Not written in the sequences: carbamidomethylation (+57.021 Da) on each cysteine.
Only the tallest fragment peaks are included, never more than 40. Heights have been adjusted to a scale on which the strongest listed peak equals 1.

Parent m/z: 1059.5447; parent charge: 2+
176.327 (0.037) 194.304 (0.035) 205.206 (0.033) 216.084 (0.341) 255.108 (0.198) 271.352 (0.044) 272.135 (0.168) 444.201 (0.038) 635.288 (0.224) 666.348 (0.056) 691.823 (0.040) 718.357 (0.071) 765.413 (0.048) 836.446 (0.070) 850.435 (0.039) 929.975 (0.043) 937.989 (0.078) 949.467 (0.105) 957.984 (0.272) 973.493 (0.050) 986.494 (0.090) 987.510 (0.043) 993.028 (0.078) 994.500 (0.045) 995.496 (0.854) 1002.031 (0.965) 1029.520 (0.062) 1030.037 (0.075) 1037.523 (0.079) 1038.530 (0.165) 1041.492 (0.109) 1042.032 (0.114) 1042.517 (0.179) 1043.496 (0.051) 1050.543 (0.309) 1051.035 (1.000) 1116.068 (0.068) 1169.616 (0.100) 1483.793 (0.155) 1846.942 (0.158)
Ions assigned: 666.348 -> y6, 765.413 -> y7, 836.446 -> y8, 973.493 -> y9, 1169.616 -> y11, 1483.793 -> y14, 1846.942 -> y17, 1002.031 -> y18^2, 272.135 -> b2, 635.288 -> b5, 949.467 -> b8, 957.984 -> b17^2, 986.494 -> b18^2, 993.028 -> y18-18^2, 255.108 -> b2-17, 718.357 -> b13-17^2, 1050.543 -> precursor-18^2, 1051.035 -> precursor-17^2
Possible identities:
  DRPHEGTRPVHAVFVSEGK, 0.99
PTMs: none
Formula: C92H144N30O28
Intensity explained: 62%
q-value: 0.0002
Protein match: Coronin-1A (Coro1a, O89053)
Location: 215-233
Precursor neutral mass: 2117.075 Da
Residues the ladder does not order: P3-E5, G6-R8, P9-V10, F14-E17

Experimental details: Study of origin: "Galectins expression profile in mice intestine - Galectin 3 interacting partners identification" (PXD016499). Sample species: Mus musculus. The sample was digested using trypsin. Fragmentation type: HCD.